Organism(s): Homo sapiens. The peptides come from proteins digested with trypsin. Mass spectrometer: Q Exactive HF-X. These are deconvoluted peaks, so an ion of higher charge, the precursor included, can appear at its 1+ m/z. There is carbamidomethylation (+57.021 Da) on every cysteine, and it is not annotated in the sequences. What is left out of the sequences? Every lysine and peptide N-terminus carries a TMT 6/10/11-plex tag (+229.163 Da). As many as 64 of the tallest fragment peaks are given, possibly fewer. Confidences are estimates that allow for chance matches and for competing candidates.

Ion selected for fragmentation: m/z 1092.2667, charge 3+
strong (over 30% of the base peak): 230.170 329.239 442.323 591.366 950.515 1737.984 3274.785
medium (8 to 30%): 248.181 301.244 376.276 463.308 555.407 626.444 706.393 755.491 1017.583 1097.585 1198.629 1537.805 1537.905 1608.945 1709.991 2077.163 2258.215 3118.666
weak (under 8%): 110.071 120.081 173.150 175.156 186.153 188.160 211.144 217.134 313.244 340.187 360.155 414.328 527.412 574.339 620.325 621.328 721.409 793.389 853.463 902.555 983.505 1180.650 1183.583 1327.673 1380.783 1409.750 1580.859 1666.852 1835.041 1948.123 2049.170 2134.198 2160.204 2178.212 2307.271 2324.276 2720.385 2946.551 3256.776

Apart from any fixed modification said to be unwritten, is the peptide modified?
No, none to report.

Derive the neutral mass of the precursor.
Neutral mass: 3273.778 Da; formula: (m/z − 1.00728) × 3.

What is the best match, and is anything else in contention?
VILAEFDYKAEPLETFPFDQSK
Certainty: high

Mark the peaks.
whole tag at 230.170 | b1 at 329.239 | y6 at 950.515 | precursor at 3274.785 | b11 at 1737.984 | b2 at 442.323 | y3 at 591.366 | a1 at 301.244 | b3 at 555.407 | y1 at 376.276 | b7 at 1017.583 | b9 at 1537.905 | y11 at 1537.805 | y2 at 463.308 | b10 at 1608.945 | b4 at 626.444 | a11 at 1709.991 | y15 at 2258.215 | b5 at 755.491 | y7 at 1097.585 | b14 at 2077.163 | y4 at 706.393 | y8 at 1198.629 | y3-NH3 at 574.339 | b13 at 1948.123 | b12 at 1835.041 | b15 at 2178.212 | int(PFD) at 360.155 | int(YKAE) at 721.409 | b15-H2O at 2160.204 | imm. F at 120.081 | a2 at 414.328 | int(EPL) at 340.187 | y9 at 1327.673 | y21 at 2946.551 | b6 at 902.555 | b8 at 1180.650 | y5 at 853.463 | y12 at 1666.852 | y19 at 2720.385 | int(PL) at 211.144 | a3 at 527.412 | b16-H2O at 2307.271 | a14 at 2049.170

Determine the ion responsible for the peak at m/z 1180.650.
That peak, m/z 1180.650, is b8: the first 8 residues (VILAEFDY), charge 1+.

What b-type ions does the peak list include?
b1, b2, b3, b4, b5, b6, b7, b8, b9, b10, b11, b12, b13, b14 and b15.

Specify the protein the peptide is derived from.
Sulfide:quinone oxidoreductase, mitochondrial (SQOR, Q9Y6N5), residues 388 to 409.